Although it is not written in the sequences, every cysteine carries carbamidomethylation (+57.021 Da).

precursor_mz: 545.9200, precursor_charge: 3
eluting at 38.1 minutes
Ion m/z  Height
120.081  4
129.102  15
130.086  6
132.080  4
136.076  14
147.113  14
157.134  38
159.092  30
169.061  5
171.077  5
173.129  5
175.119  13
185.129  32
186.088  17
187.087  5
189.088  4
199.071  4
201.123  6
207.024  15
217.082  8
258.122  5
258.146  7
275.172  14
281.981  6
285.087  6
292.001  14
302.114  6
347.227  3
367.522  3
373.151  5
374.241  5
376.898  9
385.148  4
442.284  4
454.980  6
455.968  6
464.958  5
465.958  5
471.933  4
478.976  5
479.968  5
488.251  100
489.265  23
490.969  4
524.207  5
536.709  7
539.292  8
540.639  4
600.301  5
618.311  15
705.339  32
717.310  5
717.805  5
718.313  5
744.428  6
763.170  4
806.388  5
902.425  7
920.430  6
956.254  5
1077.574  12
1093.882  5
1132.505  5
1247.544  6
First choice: LAWDTENTSEDVQK (confidence 0.90)
PTMs: none
Elemental formula: C69H106N18O28
Theoretical neutral mass: 1634.7424 Da
Matched intensity: 44%
Organism: Homo sapiens
Order not fixed by the main ion series: L1-A2, W3-E6
Peak identities: 129.102 y1-H2O+, 130.086 y1-NH3+, 147.113 y1+, 157.134 a2+, 159.092 imm. W, 185.129 b2+, 258.146 y2-NH3+, 275.172 y2+, 373.151 int. AWD, 374.241 y3+, 489.265 y4+, 600.301 y5-H2O+, 618.311 y5+, 705.339 y6+, 717.310 y12-H2O++, 717.805 y12-NH3++, 718.313 y12-NH3++ isotope, 806.388 y7+, 902.425 y8-H2O+, 920.430 y8+, 1132.505 y10-H2O+, 1247.544 y11-H2O+

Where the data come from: The origin of the sample is Homo sapiens. The enzyme used for digestion was trypsin. Fragmentation = HCD.